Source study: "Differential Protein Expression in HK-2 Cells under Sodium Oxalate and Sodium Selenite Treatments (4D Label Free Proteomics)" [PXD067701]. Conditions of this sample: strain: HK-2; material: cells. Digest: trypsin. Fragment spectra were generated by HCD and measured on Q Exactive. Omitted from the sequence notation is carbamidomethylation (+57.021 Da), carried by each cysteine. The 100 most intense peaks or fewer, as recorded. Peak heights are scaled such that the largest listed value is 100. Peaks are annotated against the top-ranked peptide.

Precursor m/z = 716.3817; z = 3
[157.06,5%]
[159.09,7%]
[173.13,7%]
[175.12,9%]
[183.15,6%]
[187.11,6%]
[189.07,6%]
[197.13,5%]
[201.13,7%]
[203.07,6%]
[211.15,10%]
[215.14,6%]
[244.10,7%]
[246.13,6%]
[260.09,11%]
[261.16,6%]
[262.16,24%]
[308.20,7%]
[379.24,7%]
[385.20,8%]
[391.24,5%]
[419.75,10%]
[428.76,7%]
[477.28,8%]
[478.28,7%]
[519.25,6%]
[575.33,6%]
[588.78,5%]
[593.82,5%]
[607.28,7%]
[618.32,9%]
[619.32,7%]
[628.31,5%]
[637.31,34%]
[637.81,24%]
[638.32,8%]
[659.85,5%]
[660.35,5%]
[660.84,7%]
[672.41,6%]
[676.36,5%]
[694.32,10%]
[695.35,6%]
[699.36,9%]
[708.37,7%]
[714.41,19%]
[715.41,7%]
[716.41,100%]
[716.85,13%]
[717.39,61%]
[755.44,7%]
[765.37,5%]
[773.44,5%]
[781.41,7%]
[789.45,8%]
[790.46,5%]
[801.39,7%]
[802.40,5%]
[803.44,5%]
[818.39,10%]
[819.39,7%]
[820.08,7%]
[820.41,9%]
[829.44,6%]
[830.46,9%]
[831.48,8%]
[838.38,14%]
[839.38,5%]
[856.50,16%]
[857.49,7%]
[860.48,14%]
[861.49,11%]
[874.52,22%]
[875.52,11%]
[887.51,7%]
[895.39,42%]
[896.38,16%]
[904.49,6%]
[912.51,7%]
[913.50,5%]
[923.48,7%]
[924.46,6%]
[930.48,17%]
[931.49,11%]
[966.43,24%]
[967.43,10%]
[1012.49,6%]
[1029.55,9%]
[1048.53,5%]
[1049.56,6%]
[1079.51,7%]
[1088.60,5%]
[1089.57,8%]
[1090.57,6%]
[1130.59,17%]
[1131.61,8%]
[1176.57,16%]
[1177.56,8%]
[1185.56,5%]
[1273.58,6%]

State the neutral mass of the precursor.
2146.123 Da, found by subtracting 1.00728 from the m/z and multiplying the difference by 3.

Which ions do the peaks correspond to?
m/z 175.12: y1+
m/z 262.16: y2+
m/z 607.28: y5+
m/z 694.32: y6+
m/z 838.38: y8+
m/z 895.39: y9+
m/z 966.43: y10+
m/z 1079.51: y11+
m/z 1176.57: y12+
m/z 588.78: y12++
m/z 637.31: y13++
m/z 211.15: b2+
m/z 379.24: b4+
m/z 672.41: b7+
m/z 874.52: b9+
m/z 628.31: y13-H2O++
m/z 924.46: y19-H2O++
m/z 755.44: b8-H2O+
m/z 856.50: b9-H2O+
m/z 183.15: a2+
m/z 308.20: PPL internal
m/z 391.24: PPPV internal
m/z 637.81: y13++ 13C
m/z 638.32: y13++ 13C2
m/z 839.38: y8+ 13C
m/z 875.52: b9+ 13C
m/z 967.43: y10+ 13C
m/z 1177.56: y12+ 13C

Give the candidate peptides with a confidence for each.
LPAPPPVTTPPLAGGSSTEDSR
Certainty: 0.99

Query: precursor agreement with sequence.
The m/z should be 716.3708 in theory, so the error is +15.2 ppm.

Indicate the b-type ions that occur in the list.
b2, b4, b7 and b9.

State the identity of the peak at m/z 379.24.
The peak at m/z 379.24 is the ion b4+, which here means the first 4 residues (LPAP), charge 1+.